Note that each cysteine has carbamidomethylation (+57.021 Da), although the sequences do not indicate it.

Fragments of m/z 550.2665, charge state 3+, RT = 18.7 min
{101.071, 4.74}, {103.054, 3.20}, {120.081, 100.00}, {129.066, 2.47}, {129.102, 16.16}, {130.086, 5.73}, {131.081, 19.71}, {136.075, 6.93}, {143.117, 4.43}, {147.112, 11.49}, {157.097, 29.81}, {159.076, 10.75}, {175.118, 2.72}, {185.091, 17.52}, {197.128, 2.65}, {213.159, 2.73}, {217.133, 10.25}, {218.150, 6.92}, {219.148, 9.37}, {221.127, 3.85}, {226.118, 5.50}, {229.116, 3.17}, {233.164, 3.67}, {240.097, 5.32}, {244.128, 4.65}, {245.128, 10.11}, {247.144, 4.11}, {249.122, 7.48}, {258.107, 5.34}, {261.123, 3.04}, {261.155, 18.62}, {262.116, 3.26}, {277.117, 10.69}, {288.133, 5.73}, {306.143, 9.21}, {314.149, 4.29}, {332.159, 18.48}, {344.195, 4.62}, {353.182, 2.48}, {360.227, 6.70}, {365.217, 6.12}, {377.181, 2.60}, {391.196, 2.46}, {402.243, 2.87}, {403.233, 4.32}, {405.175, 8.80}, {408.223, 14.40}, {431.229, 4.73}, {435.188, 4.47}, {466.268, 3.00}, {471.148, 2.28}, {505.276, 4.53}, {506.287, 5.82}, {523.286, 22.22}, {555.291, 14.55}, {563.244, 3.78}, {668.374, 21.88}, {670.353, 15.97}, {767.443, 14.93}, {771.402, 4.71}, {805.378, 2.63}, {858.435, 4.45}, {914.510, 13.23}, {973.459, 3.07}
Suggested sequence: SAFEQLDSTFGTFAK
Chance of being right: 99%
Modified residues: none | Theoretical neutral mass: 1647.7781 Da | Error: -0.2 ppm | Share of listed intensity explained: 52% | Bonds covered: 13 of 14 | From protein: Large ribosomal subunit protein uL4 (rpl4, Q54Z69) | Location: 254-268 | Organism: Dictyostelium discoideum | Observed mass: 1647.778 Da | Stretches of unproven order: S1-A2
Assigned peaks:
{101.071, 4.74} "Imm-Q", {103.054, 3.20} "unknown", {120.081, 100.00} "Imm-F", {129.066, 2.47} "unknown", {129.102, 16.16} "y1-H2O", {130.086, 5.73} "y1-NH3", {131.081, 19.71} "a2", {136.075, 6.93} "unknown", {143.117, 4.43} "unknown", {147.112, 11.49} "y1", {157.097, 29.81} "unknown", {159.076, 10.75} "b2", {175.118, 2.72} "unknown", {185.091, 17.52} "unknown", {197.128, 2.65} "unknown", {213.159, 2.73} "unknown", {217.133, 10.25} "unknown", {218.150, 6.92} "y2", {219.148, 9.37} "unknown", {221.127, 3.85} "int TF-CO", {226.118, 5.50} "unknown", {229.116, 3.17} "int LD", {233.164, 3.67} "unknown", {240.097, 5.32} "int EQ-H2O", {244.128, 4.65} "unknown", {245.128, 10.11} "unknown", {247.144, 4.11} "unknown", {249.122, 7.48} "int TF", {258.107, 5.34} "int EQ", {261.123, 3.04} "unknown", {261.155, 18.62} "unknown", {262.116, 3.26} "unknown", {277.117, 10.69} "int FE", {288.133, 5.73} "b3-H2O", {306.143, 9.21} "b3", {314.149, 4.29} "unknown", {332.159, 18.48} "unknown", {344.195, 4.62} "unknown", {353.182, 2.48} "unknown", {360.227, 6.70} "unknown", {365.217, 6.12} "y3", {377.181, 2.60} "int GTFA", {391.196, 2.46} "unknown", {402.243, 2.87} "unknown", {403.233, 4.32} "unknown", {405.175, 8.80} "int FEQ", {408.223, 14.40} "unknown", {431.229, 4.73} "unknown", {435.188, 4.47} "b4", {466.268, 3.00} "y4", {471.148, 2.28} "unknown", {505.276, 4.53} "y5-H2O", {506.287, 5.82} "unknown", {523.286, 22.22} "y5", {555.291, 14.55} "unknown", {563.244, 3.78} "b5", {668.374, 21.88} "unknown", {670.353, 15.97} "y6", {767.443, 14.93} "unknown", {771.402, 4.71} "y7", {805.378, 2.63} "unknown", {858.435, 4.45} "y8", {914.510, 13.23} "unknown", {973.459, 3.07} "y9"

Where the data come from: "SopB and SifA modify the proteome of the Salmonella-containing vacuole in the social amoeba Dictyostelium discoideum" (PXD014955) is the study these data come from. The study's record names Dictyostelium discoideum and Salmonella enterica subsp. enterica serovar Typhimurium str. 14028S. Recorded for this sample: fraction: gel slice 6. The peptides result from digestion with trypsin. MS2 spectra: HCD, acquired on Q Exactive.